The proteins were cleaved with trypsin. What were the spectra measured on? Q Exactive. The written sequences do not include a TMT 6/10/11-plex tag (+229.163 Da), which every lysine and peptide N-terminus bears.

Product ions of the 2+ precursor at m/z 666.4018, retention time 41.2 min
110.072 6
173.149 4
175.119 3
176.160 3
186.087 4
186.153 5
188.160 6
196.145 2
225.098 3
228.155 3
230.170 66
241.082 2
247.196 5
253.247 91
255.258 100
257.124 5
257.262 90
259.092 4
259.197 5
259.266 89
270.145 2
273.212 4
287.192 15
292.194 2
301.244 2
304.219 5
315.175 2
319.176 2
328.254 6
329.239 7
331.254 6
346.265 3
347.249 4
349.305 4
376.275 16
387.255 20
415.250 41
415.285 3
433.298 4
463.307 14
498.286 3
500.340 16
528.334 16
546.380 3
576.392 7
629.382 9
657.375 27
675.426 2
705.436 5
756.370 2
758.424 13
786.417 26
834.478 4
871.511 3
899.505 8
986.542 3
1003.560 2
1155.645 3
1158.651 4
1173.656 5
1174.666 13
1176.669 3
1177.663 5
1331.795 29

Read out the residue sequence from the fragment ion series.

A precursor at m/z 666.4018 with charge 2+ means a neutral mass of 1330.789 Da.

Starting from water plus a proton (19.018), the y series reads from the C-terminus:
y1 376.275: +357.257 = K(+229.16)
y2 433.298: +57.023 = G
y3 546.380: +113.082 = L/I
y4 675.426: +129.046 = E
Spacing between the final y ion and MH+: 656.37 = a gap, left open

The b ladder begins at 1.007 (a proton) and is read from the N-terminus:
b1 287.192: +286.185 = G with the terminal +229.16
b2 415.250: +128.058 = Q
b3 528.334: +113.084 = L/I
b4 657.375: +129.041 = E
b5 786.417: +129.042 = E
b6 899.505: +113.088 = L/I
Remainder from the last b ion to MH+ minus water: 414.28 = a gap that fits G + K(+229.16) (order open)

The matching peptide is GQIEELGK; 1330.786 Da is its calculated mass. These steps cannot tell L from I.

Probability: 99%
Assignments: cleaved tag (230.17), a1 (259.20), b1 (287.19), y1 (376.28), a2 (387.26), b2 (415.25), y2-H2O (415.29), y2 (433.30), a3 (500.34), b3 (528.33), y3 (546.38), a4 (629.38), b4 (657.38), y4 (675.43), a5 (758.42), b5 (786.42), a6 (871.51), b6 (899.51), prec (1331.80)